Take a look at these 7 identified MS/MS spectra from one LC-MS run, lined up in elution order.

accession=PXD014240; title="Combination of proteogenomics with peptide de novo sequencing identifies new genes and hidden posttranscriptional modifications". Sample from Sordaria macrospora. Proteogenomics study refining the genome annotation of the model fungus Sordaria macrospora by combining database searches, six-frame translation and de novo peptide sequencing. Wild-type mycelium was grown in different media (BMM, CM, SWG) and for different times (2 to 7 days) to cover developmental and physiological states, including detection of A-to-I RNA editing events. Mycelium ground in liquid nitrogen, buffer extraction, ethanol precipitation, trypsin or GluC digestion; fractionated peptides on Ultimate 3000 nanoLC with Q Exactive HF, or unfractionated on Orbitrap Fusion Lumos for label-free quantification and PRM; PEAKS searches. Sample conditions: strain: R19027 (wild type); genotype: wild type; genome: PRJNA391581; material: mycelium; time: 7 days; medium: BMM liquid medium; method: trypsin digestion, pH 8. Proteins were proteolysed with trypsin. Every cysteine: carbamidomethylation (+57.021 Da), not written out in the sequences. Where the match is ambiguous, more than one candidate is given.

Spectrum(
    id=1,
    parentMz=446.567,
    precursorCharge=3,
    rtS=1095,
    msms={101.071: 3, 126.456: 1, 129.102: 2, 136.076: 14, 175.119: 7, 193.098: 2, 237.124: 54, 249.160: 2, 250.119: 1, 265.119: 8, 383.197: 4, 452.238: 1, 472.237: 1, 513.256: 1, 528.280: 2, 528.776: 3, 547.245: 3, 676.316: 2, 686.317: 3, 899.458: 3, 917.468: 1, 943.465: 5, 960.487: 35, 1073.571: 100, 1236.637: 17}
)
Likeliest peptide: TYLGSLRENER (prob. 99%)
Matched intensity: 92%; Cleavages seen: 6 of 10; Protein: DUF221 domain-containing protein (SMACR_00750, A0A8S8ZVC6); Residues: 56-66
Explained peaks:
136.076	imm Y
175.119	y1
237.124	a2
265.119	b2
452.238	y7^2
472.237	y8-NH3^2
528.280	y9-H2O^2
528.776	y9-NH3^2
547.245	y4
686.317	y5-NH3
943.465	y8-NH3
960.487	y8
1073.571	y9
1236.637	y10

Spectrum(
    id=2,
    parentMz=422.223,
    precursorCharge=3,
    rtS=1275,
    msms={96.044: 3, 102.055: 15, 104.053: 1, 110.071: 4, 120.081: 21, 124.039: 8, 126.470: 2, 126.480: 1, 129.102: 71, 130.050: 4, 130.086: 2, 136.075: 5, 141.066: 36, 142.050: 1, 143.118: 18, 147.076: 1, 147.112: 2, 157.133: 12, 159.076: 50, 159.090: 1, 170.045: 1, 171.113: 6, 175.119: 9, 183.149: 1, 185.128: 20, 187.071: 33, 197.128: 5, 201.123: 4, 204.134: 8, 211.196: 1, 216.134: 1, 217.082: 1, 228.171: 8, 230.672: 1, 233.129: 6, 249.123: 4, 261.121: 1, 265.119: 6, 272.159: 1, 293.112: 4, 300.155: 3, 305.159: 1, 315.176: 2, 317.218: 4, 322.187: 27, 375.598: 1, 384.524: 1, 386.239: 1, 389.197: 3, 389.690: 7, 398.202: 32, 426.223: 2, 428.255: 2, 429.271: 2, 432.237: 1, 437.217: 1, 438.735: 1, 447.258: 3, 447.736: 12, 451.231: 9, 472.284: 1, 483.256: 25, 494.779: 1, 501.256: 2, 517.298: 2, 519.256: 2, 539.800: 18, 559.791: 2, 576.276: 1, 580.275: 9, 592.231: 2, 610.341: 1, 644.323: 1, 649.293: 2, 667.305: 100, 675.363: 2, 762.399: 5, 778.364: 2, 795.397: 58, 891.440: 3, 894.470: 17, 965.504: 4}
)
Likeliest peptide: GELAVKSEEFR (prob. 99%)
Matched intensity: 70%; Cleavages seen: 9 of 10; Protein: Glutamate pyruvate transaminase (SMACR_06144, A0A8S8ZJI5); Residues: 27-37
Explained peaks:
102.055	imm E
120.081	imm F
143.118	int. AV-CO
157.133	int. LA-CO
159.076	a2
171.113	int. AV
175.119	y1
185.128	int. LA
187.071	b2
216.134	int. KS
217.082	int. SE
228.171	int. VK
272.159	a3
300.155	b3
305.159	y2-NH3
322.187	y2
386.239	int. AVKS
389.197	y6-H2O^2
389.690	y6-NH3^2
398.202	y6^2
438.735	y7-H2O^2
447.736	y7^2
451.231	y3
483.256	y8^2
539.800	y9^2
580.275	y4
649.293	y5-H2O
667.305	y5
778.364	y6-NH3
795.397	y6
894.470	y7
965.504	y8

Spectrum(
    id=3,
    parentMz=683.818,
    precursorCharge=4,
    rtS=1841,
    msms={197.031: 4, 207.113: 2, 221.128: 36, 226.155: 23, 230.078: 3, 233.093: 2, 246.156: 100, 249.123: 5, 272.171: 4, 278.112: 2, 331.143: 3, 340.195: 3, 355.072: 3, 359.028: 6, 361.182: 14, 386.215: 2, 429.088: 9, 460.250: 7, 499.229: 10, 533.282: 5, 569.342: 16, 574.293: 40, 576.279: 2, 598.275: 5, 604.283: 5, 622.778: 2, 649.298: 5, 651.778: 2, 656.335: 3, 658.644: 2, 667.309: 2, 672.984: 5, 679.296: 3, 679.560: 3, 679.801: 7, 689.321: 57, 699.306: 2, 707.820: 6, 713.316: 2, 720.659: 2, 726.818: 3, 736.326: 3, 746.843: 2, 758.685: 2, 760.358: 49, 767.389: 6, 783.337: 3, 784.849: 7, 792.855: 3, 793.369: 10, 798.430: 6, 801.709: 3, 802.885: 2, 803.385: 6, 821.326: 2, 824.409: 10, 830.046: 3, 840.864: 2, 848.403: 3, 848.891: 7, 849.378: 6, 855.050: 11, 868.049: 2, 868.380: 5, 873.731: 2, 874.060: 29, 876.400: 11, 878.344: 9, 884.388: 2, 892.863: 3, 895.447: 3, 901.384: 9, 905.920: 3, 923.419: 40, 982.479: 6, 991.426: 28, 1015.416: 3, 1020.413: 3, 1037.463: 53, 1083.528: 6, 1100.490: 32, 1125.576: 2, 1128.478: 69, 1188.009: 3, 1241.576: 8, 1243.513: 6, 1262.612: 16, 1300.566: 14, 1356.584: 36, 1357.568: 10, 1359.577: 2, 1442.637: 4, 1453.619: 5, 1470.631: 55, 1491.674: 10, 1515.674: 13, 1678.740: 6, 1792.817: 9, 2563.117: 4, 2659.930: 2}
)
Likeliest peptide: LGCYRPEDHIDNPKNYADNVDAR (prob. 99%)
Matched intensity: 63%; Cleavages seen: 16 of 22; Protein: Uncharacterized protein (SMACR_02856, A0A8S8ZPR3); Residues: 125-147
Explained peaks:
226.155	int. PK
230.078	int. DN
246.156	y2
278.112	int. NY
331.143	b3
340.195	int. NPK
361.182	y3
460.250	y4
574.293	y5
679.560	p-NH3^4
689.321	y6
726.818	b12-H2O^2
760.358	y7
802.885	y14^2
848.403	b14^2
873.731	y22^3
876.400	b7
923.419	y8
991.426	b8
1037.463	y9
1100.490	a9
1128.478	b9
1241.576	b10
1262.612	y11
1356.584	b11
1442.637	a12
1453.619	b12-NH3
1470.631	b12
1491.674	y13
1792.817	b15-NH3

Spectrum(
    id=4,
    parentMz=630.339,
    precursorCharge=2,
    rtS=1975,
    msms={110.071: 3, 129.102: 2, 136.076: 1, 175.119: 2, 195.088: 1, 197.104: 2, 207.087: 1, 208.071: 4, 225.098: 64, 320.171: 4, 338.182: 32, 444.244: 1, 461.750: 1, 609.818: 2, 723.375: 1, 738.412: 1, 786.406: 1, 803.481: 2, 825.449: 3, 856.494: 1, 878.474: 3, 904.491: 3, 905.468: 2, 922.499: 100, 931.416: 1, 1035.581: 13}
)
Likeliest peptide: SHIPSTTLTFR (prob. 99%)
Matched intensity: 92%; Cleavages seen: 5 of 10; Protein: Uncharacterized protein (SMACR_01546, A0A8S9A0V1); Residues: 113-123
Explained peaks:
110.071	imm H
175.119	y1
197.104	a2
207.087	b2-H2O
225.098	b2
320.171	b3-H2O
338.182	b3
461.750	y8^2
738.412	y6
825.449	y7
904.491	y8-H2O
905.468	y8-NH3
922.499	y8
1035.581	y9

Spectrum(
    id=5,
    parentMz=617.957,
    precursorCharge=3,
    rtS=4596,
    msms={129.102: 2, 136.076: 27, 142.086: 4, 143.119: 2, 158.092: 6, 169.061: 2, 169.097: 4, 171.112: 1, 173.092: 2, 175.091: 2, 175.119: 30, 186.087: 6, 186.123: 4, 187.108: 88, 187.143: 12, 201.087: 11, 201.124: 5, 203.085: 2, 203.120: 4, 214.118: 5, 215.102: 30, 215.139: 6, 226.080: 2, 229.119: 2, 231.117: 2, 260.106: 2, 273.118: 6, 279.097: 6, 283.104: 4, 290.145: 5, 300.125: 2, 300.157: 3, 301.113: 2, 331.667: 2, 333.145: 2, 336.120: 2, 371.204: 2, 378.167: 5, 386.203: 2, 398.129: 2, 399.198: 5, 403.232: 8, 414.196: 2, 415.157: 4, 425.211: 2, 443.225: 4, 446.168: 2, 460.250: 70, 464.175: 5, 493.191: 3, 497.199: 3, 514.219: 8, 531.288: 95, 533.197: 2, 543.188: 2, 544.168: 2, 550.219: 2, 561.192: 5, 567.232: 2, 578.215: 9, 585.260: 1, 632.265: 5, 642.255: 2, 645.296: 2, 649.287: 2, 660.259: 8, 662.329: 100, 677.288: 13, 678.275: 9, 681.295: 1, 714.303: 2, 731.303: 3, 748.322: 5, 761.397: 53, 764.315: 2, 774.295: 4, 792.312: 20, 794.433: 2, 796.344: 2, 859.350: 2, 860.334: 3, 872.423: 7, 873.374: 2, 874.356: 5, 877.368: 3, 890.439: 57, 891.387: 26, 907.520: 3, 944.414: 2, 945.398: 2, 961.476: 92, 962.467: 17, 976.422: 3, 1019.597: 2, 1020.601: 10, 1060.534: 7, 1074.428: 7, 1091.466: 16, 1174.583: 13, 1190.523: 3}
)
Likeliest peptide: DVYDGQNVAEVMAGLDR (prob. 99%)
Matched intensity: 85%; Cleavages seen: 15 of 16; Protein: 3,2-trans-enoyl-CoA isomerase (SMACR_06710, A0A8S8ZPV2); Residues: 286-302
Explained peaks:
136.076	imm Y
143.119	int. VA-CO
158.092	y1-NH3
171.112	int. VA
173.092	int. AE-CO
175.091	int. MA-CO
175.119	y1
186.087	int. GQ
186.123	int. NV-CO
187.108	a2
201.087	int. AE
201.124	int. EV-CO
203.085	int. MA
203.120	int. VM-CO
214.118	int. NV
215.102	b2
229.119	int. EV
231.117	int. VM
260.106	int. MAG
273.118	y2-NH3
279.097	int. YD
290.145	y2
300.157	int. VAE
301.113	int. DGQ
331.667	y6^2
336.120	int. YDG
378.167	b3
386.203	y3-NH3
399.198	int. GQNV
403.232	y3
414.196	int. NVAE
415.157	int. DGQN
443.225	y4-NH3
460.250	y4
464.175	int. YDGQ
493.191	b4
531.288	y5
550.219	b5
645.296	y6-NH3
660.259	b6-H2O
662.329	y6
678.275	b6
761.397	y7
764.315	a7
774.295	b7-H2O
792.312	b7
872.423	y8-H2O
873.374	b8-H2O
874.356	b8-NH3
890.439	y8
891.387	b8
944.414	b9-H2O
945.398	b9-NH3
961.476	y9
1060.534	y10
1074.428	b10-NH3
1091.466	b10
1174.583	y11
1190.523	b11

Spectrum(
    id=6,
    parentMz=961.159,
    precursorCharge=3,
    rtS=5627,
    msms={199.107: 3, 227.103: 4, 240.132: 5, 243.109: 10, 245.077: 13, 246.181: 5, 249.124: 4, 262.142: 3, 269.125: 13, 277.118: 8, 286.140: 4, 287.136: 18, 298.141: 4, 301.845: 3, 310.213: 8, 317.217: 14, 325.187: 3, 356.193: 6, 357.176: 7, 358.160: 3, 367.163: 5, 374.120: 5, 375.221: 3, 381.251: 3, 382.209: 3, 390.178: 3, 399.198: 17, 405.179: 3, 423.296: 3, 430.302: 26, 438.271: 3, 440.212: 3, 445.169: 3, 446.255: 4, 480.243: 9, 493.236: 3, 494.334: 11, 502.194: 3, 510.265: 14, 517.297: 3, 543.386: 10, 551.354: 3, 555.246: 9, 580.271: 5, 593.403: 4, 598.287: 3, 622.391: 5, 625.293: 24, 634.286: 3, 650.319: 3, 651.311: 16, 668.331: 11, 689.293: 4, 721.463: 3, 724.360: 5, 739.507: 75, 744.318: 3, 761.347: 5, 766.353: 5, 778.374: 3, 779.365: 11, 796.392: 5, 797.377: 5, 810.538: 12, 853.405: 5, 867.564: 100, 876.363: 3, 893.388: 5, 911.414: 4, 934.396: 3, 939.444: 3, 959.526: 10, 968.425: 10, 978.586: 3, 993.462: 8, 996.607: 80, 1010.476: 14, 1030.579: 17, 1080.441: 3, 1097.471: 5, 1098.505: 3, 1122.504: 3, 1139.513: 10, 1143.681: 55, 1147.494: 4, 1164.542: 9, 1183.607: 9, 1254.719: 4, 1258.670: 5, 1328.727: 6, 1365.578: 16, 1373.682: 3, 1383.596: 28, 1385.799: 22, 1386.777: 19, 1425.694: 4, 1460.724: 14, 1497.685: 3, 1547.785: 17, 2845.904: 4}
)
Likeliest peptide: QASPGNLQDVEDELGGQFEGAPVILAVK (prob. 99%)
Matched intensity: 71%; Cleavages seen: 18 of 27; Protein: DNA mismatch repair proteins mutS family domain-containing protein (SMACR_03669, A0A8S9A3B7); Residues: 113-140
Explained peaks:
243.109	int. GGQ
245.077	int. ED
246.181	y2
249.124	int. FE-CO
269.125	b3-H2O
277.118	int. FE
287.136	b3
310.213	int. PVI
317.217	y3
325.187	int. GAPV
356.193	int. NLQ
357.176	int. LQD
358.160	int. DEL
367.163	b4-NH3
374.120	int. EDE
381.251	int. APVI
382.209	int. PGNL
390.178	int. GGQF
405.179	int. QFE
423.296	int. PVIL
430.302	y4
494.334	int. PVILA
510.265	int. PGNLQ
543.386	y5
555.246	b6
593.403	int. PVILAV
625.293	int. PGNLQD
650.319	b7-H2O
651.311	b7-NH3
668.331	b7
739.507	y7
778.374	b8-H2O
779.365	b8-NH3
796.392	b8
810.538	y8
867.564	y9
911.414	b9
978.586	y10-H2O
993.462	b10-NH3
996.607	y10
1010.476	b10
1122.504	b11-NH3
1139.513	b11
1143.681	y11
1254.719	y12-NH3
1365.578	b13-H2O
1383.596	b13
1385.799	y14

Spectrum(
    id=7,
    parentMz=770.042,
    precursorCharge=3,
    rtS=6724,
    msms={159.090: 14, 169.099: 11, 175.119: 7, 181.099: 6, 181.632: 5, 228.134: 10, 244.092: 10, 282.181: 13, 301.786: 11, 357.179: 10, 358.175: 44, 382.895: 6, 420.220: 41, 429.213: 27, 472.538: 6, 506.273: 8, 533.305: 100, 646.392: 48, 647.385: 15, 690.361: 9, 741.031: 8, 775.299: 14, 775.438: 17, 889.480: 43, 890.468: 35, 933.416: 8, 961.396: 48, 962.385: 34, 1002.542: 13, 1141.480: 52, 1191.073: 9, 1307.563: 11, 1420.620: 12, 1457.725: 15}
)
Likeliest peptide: (pyro)-QEWPHNWPTFINEIISASR (prob. 90%)
Matched intensity: 57%; Cleavages seen: 8 of 18; Protein: Importin N-terminal domain-containing protein (SMACR_02502, A0A8S8ZG42); Residues: 120-138
Explained peaks:
159.090	imm W
175.119	y1
228.134	int. IN
244.092	int. NE
357.179	int. INE
420.220	y4
533.305	y5
646.392	y6
775.438	y7
889.480	y8
961.396	b7
1002.542	y9
1141.480	b9-H2O